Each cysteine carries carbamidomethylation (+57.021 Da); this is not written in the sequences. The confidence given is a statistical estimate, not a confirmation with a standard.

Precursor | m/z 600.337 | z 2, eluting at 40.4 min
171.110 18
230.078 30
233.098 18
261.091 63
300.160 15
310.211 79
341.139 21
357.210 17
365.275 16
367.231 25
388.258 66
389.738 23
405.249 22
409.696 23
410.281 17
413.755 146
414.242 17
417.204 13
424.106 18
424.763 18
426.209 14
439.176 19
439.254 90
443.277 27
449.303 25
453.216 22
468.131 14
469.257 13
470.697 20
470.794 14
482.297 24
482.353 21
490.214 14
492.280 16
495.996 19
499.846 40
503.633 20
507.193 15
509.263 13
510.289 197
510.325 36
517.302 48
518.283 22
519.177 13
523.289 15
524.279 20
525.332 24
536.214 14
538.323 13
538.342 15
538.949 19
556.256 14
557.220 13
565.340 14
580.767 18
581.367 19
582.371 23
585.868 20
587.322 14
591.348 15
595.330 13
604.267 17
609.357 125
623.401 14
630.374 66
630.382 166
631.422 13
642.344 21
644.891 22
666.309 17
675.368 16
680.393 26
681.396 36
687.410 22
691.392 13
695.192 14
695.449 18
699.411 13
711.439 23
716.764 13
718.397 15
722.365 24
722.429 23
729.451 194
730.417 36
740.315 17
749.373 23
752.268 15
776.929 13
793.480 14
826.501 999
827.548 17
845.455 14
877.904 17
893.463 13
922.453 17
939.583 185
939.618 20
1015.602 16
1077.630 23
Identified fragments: a2 = 233.098, b2 = 261.091, internal LPV = 310.211, y4 = 388.258, y8-NH3++ = 405.249, y8++ = 413.755, internal PVLE = 439.254, b4-H2O = 453.216, internal PVLEA = 510.289, y5 = 517.302, internal PVLEAV = 609.357, y6 = 630.382, y7-H2O = 711.439, y7 = 729.451, y8 = 826.501, y9 = 939.583
Candidate sequences:
#1 EMLPVLEAVAK, 0.99
Modified residues: none
Calculated mass: 1198.6631 Da
Share of listed intensity explained: 60%
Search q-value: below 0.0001
Protein match: Chaperonin GroEL (groEL, P0A6F7)
Measured neutral mass: 1198.659 Da
Order not shown by the fragments: E1-M2, A8-K11

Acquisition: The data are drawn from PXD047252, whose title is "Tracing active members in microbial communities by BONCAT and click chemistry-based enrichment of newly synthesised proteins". The study's record names Saccharomyces cerevisiae and Escherichia coli str. K-12 substr. W3110. Experimental condition: extract: newly synthesised protein eluate (amino acid-blocked streptavidin beads). The digesting enzyme was trypsin. Recorded on Bruker Daltonics timsTOF series.